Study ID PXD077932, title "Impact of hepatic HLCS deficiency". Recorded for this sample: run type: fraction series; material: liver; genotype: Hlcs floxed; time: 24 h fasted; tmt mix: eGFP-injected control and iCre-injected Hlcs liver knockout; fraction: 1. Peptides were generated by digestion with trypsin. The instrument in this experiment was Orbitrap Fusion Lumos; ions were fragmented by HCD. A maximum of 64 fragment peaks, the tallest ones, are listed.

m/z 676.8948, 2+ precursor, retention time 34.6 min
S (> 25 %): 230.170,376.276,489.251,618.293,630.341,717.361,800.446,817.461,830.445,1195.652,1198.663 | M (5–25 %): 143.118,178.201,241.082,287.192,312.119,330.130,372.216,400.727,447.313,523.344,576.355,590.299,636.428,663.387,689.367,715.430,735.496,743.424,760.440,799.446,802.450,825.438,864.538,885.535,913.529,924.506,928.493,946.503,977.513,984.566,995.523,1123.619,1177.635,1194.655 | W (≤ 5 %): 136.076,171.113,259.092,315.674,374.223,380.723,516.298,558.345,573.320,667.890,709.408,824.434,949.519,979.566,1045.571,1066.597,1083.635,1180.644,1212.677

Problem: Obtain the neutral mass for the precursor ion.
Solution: 1351.775 Da, found by subtracting 1.00728 from the m/z and multiplying the difference by 2.

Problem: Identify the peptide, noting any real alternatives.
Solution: [+229.1629]-GSDEVLFK[+229.1629] [near certain]

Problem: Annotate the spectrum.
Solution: 230.170 is tag ion; 376.276 is y1; 618.293 is b4; 489.251 is b3; 717.361 is b5; 830.445 is b6; 523.344 is y2; 636.428 is y3; 864.538 is y5; 977.513 is b7; 689.367 is a5; 735.496 is y4; 802.450 is a6; 287.192 is b1; 590.299 is a4; 949.519 is a7; 667.890 is precursor-18(2+); 979.566 is y6; 1066.597 is y7; 374.223 is b2

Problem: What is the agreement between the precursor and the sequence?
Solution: Against the calculated m/z of 676.8949, the error is -0.2 ppm.

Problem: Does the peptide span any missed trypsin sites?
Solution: Missed sites: 0.